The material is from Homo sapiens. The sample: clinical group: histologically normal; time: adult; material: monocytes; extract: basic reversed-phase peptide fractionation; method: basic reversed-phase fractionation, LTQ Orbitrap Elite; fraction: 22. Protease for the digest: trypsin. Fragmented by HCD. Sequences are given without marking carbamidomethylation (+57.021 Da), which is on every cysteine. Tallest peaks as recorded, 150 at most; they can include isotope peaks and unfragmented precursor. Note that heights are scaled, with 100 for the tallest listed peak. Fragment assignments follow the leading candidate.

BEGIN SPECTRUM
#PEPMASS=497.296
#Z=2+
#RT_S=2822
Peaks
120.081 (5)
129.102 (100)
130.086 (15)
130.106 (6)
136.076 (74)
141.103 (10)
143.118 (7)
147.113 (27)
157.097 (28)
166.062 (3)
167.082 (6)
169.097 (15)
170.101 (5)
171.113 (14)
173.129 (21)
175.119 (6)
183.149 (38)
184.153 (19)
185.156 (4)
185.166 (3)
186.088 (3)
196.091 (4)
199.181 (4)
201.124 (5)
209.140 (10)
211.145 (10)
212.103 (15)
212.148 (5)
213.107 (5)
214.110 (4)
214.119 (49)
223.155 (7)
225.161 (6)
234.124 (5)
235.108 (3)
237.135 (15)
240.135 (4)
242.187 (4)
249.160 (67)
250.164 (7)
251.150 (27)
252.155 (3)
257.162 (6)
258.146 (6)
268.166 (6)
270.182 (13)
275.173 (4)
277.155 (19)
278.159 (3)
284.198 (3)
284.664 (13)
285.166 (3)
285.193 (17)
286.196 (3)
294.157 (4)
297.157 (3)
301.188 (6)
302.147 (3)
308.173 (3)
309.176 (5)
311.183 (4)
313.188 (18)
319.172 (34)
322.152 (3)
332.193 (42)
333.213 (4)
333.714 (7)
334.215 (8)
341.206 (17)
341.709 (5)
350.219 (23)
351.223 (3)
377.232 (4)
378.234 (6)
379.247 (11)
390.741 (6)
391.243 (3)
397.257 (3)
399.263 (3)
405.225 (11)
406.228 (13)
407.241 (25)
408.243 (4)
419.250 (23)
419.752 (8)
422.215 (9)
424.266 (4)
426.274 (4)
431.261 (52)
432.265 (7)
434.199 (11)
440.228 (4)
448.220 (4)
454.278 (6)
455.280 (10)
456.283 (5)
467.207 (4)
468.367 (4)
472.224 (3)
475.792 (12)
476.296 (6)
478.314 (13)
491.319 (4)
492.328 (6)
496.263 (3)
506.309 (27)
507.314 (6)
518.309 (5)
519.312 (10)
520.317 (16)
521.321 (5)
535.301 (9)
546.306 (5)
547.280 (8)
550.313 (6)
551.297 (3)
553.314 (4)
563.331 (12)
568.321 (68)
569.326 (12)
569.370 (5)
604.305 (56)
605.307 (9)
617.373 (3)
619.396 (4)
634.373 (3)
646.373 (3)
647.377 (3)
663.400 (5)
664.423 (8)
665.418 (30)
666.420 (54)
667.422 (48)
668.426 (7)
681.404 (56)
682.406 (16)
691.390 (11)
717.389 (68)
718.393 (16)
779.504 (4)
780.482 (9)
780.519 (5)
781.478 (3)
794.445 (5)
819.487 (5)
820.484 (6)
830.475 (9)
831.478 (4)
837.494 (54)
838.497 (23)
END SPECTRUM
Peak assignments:
y1 +K 147.113
y2 +Q 275.173
y3 +G 332.193
y4 +V 431.261
y5 +H 568.321
y5 2+ 284.664
y6 +L 681.404
y6 2+ 341.206
y7 2+ +V 390.741
y8 +G 837.494
y8 2+ 419.250
b1 +[Carbamyl]-L 157.097
b2 +G 214.119
b3 +V 313.188
b4 +L 426.274
b5 +H 563.331
y1-NH3 130.086
y2-H2O 257.162
y2-NH3 258.146
y5-NH3 551.297
a1 129.102
a3 285.193
int GVL 270.182
int HVG 294.157
int VLH 350.219
int GVLH 407.241
int HVGQ 422.215
a1 13C 130.106
y5 2+ 13C 285.166
a3 13C 286.196
y6 2+ 13C 341.709
int VLH 13C 351.223
y7 2+ 13C 391.243
int GVLH 13C 408.243
y8 2+ 13C 419.752
y4 13C 432.265
y5 13C 569.326
y6 13C 682.406
y8 13C 838.497
Match: [Carbamyl]-LGVLHVGQK
Confidence: 0.99
Intensity explained: 40% | Species: Homo sapiens | Order taken from the database: none